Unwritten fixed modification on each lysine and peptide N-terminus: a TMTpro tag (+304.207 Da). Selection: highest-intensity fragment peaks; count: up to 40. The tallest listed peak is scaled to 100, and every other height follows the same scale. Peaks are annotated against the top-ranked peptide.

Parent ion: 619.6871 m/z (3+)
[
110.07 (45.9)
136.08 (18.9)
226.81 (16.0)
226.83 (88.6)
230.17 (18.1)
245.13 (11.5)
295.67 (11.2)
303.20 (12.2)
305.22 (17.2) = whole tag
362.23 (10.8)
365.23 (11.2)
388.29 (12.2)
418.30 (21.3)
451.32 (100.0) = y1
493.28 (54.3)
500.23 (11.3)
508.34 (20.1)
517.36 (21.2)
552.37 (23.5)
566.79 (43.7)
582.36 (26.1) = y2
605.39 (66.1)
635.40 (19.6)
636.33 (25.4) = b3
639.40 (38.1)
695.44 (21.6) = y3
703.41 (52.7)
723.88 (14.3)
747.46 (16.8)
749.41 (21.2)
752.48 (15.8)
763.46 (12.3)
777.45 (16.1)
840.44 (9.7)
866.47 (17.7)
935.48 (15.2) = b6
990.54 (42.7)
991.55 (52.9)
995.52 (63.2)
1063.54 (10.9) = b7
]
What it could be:
1. AMEIN(deam)AQVIMK: good
Chemical formula: C69[13C]14H143N15[15N]4O23S2
Precursor mass error: -0.1 ppm
Intensity explained: 19%
Bond coverage: 6 of 10
Organism: Bdellovibrio bacteriovorus
Neutral mass: 1856.039 Da
Residues whose order the peaks leave open: A1-E3, I4-A6

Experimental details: The digesting enzyme was trypsin. Instrument | Orbitrap Fusion Lumos.